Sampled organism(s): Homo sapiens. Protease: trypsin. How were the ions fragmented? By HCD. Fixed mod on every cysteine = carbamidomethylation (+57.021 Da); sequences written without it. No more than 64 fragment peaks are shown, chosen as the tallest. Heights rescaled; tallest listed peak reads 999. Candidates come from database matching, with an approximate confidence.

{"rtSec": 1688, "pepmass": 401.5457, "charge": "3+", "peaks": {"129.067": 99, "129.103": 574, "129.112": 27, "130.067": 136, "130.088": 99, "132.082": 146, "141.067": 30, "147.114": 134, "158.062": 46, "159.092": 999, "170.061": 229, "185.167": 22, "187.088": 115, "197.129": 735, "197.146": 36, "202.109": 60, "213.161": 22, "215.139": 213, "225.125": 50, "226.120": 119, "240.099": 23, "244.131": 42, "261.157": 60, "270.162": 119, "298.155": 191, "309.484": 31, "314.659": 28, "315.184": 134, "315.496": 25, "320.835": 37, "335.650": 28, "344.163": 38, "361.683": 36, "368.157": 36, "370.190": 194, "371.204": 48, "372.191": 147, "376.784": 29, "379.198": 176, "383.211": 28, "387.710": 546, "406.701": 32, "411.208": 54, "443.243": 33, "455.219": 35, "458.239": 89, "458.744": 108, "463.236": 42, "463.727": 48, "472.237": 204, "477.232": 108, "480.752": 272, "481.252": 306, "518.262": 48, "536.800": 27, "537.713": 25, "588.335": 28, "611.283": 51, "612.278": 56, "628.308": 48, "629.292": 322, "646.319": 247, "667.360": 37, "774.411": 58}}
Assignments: y1-H2O+ = 129.103, y1-NH3+ = 130.088, y1+ = 147.114, immonium W = 159.092, a2+ = 215.139, b2-H2O+ = 225.125, y2-NH3+ = 244.131, y2+ = 261.157, y5-H2O++ = 314.659, internal WK = 315.184, y7+++ = 320.835, y3-H2O+ = 371.204, y3-NH3+ = 372.191, y6-NH3++ = 379.198, y6++ = 387.710, b3-H2O+ = 411.208, internal WKQ = 443.243, y7-NH3++ = 472.237, y7++ = 480.752, y7++ isotope = 481.252, y4+ = 518.262, y5-H2O+ = 628.308, y5-NH3+ = 629.292, y5+ = 646.319, b5-H2O+ = 667.360, y6+ = 774.411
Ranking:
  ELWKQEQNK	99%
Mods: none
Formula: C53H83N15O17
Monoisotopic mass: 1201.6091 Da
Precursor mass error: +5.1 ppm
Matched intensity: 60%
Bond coverage: 6 of 8
From protein: Rho GTPase-activating protein 29 (ARHGAP29, Q52LW3)
Species: Homo sapiens
Residues the ladder does not order: E1-L2, E6-Q7